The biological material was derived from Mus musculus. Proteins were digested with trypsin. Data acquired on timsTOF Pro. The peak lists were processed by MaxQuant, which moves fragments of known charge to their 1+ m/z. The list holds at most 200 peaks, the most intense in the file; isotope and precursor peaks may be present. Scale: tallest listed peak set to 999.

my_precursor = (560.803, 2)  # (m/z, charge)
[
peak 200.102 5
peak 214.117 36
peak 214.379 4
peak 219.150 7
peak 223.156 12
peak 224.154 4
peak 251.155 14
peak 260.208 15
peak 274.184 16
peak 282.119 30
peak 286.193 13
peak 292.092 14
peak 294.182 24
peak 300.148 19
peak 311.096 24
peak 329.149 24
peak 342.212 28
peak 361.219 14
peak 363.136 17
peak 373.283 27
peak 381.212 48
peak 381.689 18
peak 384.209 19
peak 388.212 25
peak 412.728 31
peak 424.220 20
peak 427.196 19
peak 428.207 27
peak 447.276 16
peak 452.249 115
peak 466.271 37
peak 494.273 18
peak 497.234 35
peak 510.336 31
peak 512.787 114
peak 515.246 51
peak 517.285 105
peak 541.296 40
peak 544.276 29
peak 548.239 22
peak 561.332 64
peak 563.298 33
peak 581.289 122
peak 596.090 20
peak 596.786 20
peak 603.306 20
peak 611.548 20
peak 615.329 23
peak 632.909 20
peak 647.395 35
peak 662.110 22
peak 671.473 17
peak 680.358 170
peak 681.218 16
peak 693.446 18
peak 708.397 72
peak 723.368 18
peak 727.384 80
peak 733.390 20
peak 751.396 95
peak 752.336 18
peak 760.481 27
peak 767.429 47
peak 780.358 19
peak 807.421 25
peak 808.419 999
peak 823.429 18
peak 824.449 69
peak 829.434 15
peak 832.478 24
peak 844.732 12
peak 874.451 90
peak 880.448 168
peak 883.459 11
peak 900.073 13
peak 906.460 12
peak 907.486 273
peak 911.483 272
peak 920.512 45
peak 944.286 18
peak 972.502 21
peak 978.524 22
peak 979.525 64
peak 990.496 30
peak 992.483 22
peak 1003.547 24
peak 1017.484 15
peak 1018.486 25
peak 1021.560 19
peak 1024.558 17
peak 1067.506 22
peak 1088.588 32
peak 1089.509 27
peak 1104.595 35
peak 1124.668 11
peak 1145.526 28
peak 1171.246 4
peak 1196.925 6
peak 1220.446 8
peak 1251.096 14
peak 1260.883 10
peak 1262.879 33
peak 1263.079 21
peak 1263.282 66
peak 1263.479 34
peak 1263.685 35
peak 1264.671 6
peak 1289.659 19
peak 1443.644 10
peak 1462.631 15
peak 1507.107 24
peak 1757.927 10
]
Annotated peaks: {"808.419": "y8", "907.486": "y9", "680.358": "y6", "581.289": "y5", "452.249": "y4", "751.396": "y7", "381.212": "y3", "214.117": "b3", "294.182": "y2", "978.524": "y10", "733.390": "y7-H2O"}
Plausible peptides:
1) AAAVGAVEASFK - 99%
Modified residues: none
Chemical formula: C50H81N13O16
Explained intensity: 39%
Bonds covered: 9 of 11
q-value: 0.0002
From protein: Pyruvate kinase PKM (Pkm, P52480)
Precursor neutral mass: 1119.591 Da
Specificity: one end was not made by the enzyme